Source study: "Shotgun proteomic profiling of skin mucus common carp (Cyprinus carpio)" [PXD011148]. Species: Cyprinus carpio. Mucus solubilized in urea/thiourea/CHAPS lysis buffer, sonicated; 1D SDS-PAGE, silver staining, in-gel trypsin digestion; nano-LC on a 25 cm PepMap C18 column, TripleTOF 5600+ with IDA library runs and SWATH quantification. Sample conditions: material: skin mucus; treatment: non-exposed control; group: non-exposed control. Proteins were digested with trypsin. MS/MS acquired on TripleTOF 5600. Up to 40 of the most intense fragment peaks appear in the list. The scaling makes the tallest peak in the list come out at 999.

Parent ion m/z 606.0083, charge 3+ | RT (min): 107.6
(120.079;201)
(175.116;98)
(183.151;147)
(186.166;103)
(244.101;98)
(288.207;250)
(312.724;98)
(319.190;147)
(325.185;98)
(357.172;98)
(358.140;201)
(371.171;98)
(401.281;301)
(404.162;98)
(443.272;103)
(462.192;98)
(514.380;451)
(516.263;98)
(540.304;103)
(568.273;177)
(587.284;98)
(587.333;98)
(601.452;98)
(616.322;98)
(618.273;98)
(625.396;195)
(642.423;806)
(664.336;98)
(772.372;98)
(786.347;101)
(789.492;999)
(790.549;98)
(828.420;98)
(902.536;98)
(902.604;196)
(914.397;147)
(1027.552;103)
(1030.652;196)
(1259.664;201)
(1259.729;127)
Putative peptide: AAGFPLNDQLFQLIIR
Estimated probability: 0.99
Mods: none
Mass error: -0.7 ppm
Explained intensity: 55%
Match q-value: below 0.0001
Assigned peaks:
(120.079;201) <imm F>
(175.116;98) <y1>
(183.151;147) <unassigned>
(186.166;103) <unassigned>
(244.101;98) <unassigned>
(288.207;250) <y2>
(312.724;98) <unassigned>
(319.190;147) <unassigned>
(325.185;98) <internal-PLN>
(357.172;98) <unassigned>
(358.140;201) <unassigned>
(371.171;98) <unassigned>
(401.281;301) <y3>
(404.162;98) <unassigned>
(443.272;103) <unassigned>
(462.192;98) <unassigned>
(514.380;451) <y4>
(516.263;98) <unassigned>
(540.304;103) <unassigned>
(568.273;177) <internal-PLNDQ>
(587.284;98) <unassigned>
(587.333;98) <unassigned>
(601.452;98) <unassigned>
(616.322;98) <unassigned>
(618.273;98) <unassigned>
(625.396;195) <y5-NH3>
(642.423;806) <y5>
(664.336;98) <unassigned>
(772.372;98) <unassigned>
(786.347;101) <unassigned>
(789.492;999) <y6>
(790.549;98) <unassigned>
(828.420;98) <unassigned>
(902.536;98) <unassigned>
(902.604;196) <unassigned>
(914.397;147) <unassigned>
(1027.552;103) <unassigned>
(1030.652;196) <y8>
(1259.664;201) <unassigned>
(1259.729;127) <y10>